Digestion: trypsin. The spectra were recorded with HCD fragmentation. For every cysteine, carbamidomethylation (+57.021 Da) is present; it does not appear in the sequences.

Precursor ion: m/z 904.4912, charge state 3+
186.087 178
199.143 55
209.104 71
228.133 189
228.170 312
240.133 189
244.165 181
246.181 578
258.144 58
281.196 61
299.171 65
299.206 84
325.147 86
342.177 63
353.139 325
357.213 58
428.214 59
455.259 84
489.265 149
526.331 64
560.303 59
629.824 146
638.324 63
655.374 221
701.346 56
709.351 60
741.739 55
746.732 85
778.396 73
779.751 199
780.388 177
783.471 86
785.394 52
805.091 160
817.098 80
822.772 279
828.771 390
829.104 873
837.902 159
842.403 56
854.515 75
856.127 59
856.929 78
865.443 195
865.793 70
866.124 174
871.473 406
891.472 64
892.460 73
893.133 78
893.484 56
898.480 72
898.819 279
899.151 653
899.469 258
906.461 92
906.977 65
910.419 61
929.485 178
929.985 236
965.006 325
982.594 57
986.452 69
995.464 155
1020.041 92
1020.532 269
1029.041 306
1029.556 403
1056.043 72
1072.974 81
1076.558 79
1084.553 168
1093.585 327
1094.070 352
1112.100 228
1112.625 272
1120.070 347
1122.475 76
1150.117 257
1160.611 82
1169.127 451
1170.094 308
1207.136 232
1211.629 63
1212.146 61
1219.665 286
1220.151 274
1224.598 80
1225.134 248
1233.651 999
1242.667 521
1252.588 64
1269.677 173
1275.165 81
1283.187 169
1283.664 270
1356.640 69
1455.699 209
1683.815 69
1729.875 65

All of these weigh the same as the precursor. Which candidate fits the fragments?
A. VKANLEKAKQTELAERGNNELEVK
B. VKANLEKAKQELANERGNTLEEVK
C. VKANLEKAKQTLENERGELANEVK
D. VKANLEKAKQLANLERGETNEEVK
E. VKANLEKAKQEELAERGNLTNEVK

C
Matched fragment ions of the b and y series: 21 for A, 20 for B, 25 for C, 21 for D and 22 for E.

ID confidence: 99%
Peak identities:
y(2): 246.181
y(4): 489.265
y(5): 560.303
y(11)^2+: 629.824
y(15): 1729.875
y(15)^2+: 865.443
y(16)^2+: 929.485
y(17)^2+: 965.006
y(18)^2+: 1029.041
y(19)^2+: 1093.585
y(20)^2+: 1150.117
y(21)^2+: 1207.136
y(21)^3+: 805.091
y(22)^2+: 1242.667
y(22)^3+: 828.771
y(23)^3+: 871.473
b(2): 228.170
b(3): 299.206
b(5): 526.331
b(6): 655.374
b(7): 783.471
b(8): 854.515
b(9): 982.594
b(18)^2+: 1020.041
b(20)^2+: 1112.100
b(21)^2+: 1169.127
b(22)^2+: 1233.651
b(23)^2+: 1283.187
y(3)-H2O: 357.213
y(7)-NH3: 785.394
y(15)-NH3^2+: 856.929
y(18)-NH3^2+: 1020.532
y(19)-H2O^2+: 1084.553
b(3)-H2O: 281.196
b(21)-NH3^2+: 1160.611
b(22)-NH3^2+: 1225.134
precursor-H2O^3+: 898.480
precursor-NH3^3+: 898.819
internal AN: 186.087
internal NL: 228.133
internal EK-H2O: 240.133
internal EK: 258.144
internal ANL: 299.171
internal ANLE: 428.214
y(22)^3+ isotope: 829.104
precursor-NH3^3+ isotope: 899.151
y(16)^2+ isotope: 929.985